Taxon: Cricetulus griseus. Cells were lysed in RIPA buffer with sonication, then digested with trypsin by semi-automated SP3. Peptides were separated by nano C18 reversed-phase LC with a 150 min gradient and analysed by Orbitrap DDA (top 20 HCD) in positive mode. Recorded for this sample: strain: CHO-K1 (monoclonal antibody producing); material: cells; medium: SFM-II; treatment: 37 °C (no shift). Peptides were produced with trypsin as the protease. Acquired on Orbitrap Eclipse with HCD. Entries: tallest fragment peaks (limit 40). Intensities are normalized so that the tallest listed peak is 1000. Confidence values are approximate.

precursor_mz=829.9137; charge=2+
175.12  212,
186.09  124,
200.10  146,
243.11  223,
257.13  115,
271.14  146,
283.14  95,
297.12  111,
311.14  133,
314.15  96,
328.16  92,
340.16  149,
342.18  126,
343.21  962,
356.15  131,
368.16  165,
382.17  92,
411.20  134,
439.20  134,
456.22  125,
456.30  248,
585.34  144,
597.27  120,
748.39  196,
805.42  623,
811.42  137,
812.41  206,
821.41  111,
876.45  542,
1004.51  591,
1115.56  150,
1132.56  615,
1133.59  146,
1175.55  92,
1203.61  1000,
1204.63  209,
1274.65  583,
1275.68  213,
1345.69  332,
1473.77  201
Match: GQGAAAAQQAGYEIPAR (prob. 0.99)
Modifications: none; Molecular formula: C70H111N23O24; Precursor error: -2.6 ppm; Cleavages seen: 14 of 16; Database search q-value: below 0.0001
Identified fragments: 1203.61 [y11]; 343.21 [y3]; 805.42 [y7]; 1132.56 [y10]; 1004.51 [y9]; 1274.65 [y12]; 876.45 [y8]; 1345.69 [y13]; 456.30 [y4]; 243.11 [b3]; 175.12 [y1]; 1473.77 [y15]; 748.39 [y6]; 368.16 [b5-NH3]; 1115.56 [y10-NH3]; 200.10 [AQ internal]; 271.14 [AAQ internal]; 585.34 [y5]; 439.20 [b6-NH3]; 342.18 [AAAQ internal]; 456.22 [b6]; 186.09 [b2]; 297.12 [b4-NH3]; 821.41 [parent-NH3²⁺]; 314.15 [b4]; 328.16 [AQQ internal]